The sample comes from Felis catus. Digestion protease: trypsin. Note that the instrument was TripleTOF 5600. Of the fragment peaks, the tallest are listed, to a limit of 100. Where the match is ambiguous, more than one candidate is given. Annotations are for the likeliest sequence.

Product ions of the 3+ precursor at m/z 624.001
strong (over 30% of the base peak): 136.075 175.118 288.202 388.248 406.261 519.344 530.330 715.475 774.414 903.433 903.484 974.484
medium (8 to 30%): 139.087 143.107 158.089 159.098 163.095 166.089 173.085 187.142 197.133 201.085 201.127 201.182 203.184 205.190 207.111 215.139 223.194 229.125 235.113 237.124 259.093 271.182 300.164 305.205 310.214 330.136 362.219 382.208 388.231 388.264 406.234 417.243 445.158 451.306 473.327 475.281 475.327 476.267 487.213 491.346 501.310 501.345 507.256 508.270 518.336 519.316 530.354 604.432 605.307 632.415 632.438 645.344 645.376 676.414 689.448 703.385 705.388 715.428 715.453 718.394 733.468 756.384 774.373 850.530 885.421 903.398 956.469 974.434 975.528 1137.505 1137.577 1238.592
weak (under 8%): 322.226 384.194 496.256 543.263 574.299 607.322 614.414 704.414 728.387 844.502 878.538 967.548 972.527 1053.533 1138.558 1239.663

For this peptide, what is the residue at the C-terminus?
Residue: arginine (R).

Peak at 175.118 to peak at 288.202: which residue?
Measured gap 113.084 versus residue mass 113.084: a match to leucine or isoleucine (L/I).

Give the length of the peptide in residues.
Residue count: 13.

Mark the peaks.
immonium Y = 136.075, y1 = 175.118, int(LT-28) = 187.142, int(AE) = 201.085, int(LT) = 215.139, int(EE) = 259.093, y2-17 = 271.182, y2 = 288.202, b1 = 406.261, y3 = 417.243, int(AEED) = 445.158, a2 = 491.346, b2 = 519.344, y4 = 530.330, a3 = 604.432, b3-18 = 614.414, b3 = 632.438, y5 = 645.344, b4-18 = 715.475, b4 = 733.468, y6-18 = 756.384, y6 = 774.414, b5-18 = 878.538, y7-18 = 885.421, y7 = 903.433, y8-18 = 956.469, y8 = 974.484, y10 = 1238.592

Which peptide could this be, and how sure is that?
(itraq8)-TILTYAEEDLELR (firm)